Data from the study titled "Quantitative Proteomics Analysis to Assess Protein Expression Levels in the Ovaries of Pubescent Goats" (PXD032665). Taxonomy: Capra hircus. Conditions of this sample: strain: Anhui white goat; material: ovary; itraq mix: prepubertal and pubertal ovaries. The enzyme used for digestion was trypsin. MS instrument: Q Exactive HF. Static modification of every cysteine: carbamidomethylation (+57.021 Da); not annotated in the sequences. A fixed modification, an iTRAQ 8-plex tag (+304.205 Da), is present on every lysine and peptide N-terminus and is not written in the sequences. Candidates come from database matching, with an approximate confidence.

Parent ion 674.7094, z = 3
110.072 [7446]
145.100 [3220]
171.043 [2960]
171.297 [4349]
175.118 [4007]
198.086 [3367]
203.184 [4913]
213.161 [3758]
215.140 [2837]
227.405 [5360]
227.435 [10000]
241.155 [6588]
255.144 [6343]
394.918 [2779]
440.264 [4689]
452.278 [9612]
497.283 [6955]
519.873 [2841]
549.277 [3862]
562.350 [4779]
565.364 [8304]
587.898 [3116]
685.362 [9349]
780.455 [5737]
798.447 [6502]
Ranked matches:
1) FITNTETLLSTGPAPR (near certain, 99%)
Elemental formula: C83[13C]7H148N23[15N]O28
Theoretical neutral mass: 2021.1100 Da
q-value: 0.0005
Neutral mass: 2021.106 Da
Order not shown by the fragments: T3-N4, T5-L8, S10-T11, P13-P15
Fragment assignments: y1 at 175.118, int IT at 215.140, y2-NH3 at 255.144, y4 at 440.264, b1 at 452.278, y5 at 497.283, b2 at 565.364, y7 at 685.362, b4 at 780.455, y8 at 798.447